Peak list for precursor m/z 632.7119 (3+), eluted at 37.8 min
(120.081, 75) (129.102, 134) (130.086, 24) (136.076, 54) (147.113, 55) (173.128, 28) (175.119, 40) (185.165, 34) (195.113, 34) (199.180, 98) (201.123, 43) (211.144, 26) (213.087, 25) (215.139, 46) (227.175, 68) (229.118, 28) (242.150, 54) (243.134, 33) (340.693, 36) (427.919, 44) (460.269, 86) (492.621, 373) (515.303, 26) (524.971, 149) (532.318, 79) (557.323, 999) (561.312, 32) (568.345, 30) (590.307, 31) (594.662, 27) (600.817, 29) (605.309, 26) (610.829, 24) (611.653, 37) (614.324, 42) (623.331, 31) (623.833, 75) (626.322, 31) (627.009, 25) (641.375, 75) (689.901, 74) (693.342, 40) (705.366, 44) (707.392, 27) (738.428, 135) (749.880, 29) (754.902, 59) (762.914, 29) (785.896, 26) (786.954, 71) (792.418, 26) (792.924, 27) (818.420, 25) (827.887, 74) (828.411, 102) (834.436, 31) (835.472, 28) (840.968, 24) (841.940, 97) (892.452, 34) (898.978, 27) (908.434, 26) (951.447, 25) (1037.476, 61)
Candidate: LLPPPPPPPPPPALPSRR 90%
PTMs: none
Elemental formula: C91H146N24O20
Bond coverage: 7 of 17
Precursor neutral mass: 1895.114 Da
Labelled peaks: y1 (175.12), a2 (199.18), b2 (227.18), y4 (515.30), y15³⁺ (524.97), y16³⁺ (557.32), y12²⁺ (641.38), y13²⁺ (689.90), y14²⁺ (738.43), y15²⁺ (786.95), y16²⁺ (835.47)

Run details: Recorded for this sample: run type: standard. Ions fragmented via HCD. No biological sample was used; the peptides were synthesised.